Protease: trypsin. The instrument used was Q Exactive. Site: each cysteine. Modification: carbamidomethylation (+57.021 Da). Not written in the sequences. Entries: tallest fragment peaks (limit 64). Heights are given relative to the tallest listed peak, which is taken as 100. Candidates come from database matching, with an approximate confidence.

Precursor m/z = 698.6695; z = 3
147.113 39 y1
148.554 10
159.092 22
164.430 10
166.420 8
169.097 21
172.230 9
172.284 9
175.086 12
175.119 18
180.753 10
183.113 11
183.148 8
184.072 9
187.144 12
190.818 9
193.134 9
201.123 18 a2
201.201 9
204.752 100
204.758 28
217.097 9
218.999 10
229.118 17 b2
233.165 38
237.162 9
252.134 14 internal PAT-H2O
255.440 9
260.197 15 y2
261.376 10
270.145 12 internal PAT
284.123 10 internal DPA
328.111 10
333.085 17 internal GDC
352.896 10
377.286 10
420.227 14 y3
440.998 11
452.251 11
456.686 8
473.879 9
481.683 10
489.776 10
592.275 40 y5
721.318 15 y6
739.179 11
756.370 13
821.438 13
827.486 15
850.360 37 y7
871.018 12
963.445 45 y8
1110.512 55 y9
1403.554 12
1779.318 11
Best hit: IDPATLCNVFIEEGDCIK
Confidence in the match: firm, 99%
Close rivals: -
Elemental formula: C90H144N22O31S2
Intensity explained: 37%
Bond coverage: 9 of 17
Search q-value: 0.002
Observed mass: 2092.987 Da
Stretches of unproven order: I1-D2, P3-V9, G14-D15